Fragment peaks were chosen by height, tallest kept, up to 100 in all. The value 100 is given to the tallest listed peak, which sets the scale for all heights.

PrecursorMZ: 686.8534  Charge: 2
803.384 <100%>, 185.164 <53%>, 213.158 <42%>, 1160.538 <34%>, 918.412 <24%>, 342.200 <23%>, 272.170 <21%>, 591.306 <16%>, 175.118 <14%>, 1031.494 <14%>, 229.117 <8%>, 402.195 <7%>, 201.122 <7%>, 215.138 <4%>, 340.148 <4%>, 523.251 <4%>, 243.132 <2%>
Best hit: IVELDPDTSVER, confident
Elemental formula: C58H97N15O23
Theoretical neutral mass: 1371.6882 Da
Error: +3.0 ppm
Intensity explained: 92%
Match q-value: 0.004
Precursor neutral mass: 1371.692 Da
Annotation: 175.118 (y1); 185.164 (a2); 201.122 (VE-CO internal); 213.158 (b2); 215.138 (EL-CO internal); 229.117 (VE internal); 243.132 (EL internal); 342.200 (b3); 402.195 (y7²⁺); 591.306 (y5); 803.384 (y7); 918.412 (y8); 1031.494 (y9); 1160.538 (y10)

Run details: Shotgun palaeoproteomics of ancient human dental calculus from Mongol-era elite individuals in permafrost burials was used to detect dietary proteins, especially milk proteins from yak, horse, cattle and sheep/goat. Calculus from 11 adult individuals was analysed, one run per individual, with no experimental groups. Digestion of the proteins employed trypsin.